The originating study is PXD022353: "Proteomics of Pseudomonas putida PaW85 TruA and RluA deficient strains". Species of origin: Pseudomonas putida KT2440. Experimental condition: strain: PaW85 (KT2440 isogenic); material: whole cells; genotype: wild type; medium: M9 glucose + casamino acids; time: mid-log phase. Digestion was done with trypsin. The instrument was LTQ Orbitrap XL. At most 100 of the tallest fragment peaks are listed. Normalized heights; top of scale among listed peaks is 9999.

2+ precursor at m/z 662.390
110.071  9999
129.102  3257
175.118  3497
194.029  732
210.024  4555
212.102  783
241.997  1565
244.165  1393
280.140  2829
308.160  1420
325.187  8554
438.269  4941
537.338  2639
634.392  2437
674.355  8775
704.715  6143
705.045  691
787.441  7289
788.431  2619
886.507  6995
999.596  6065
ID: NPILVIGAGAN[+0.9840]RK
Estimated confidence: likely
Other possibilities: NPILVIGAGANR[+0.9840]K [long shot]
Localization is not certain.
Measured neutral mass: 1322.765 Da
Assignments for the first candidate: 129.102 y1-18 | 212.102 b2 | 308.160 b3-17 | 325.187 b3 | 438.269 b4 | 537.338 b5 | 674.355 y7 | 787.441 y8 | 886.507 y9 | 999.596 y10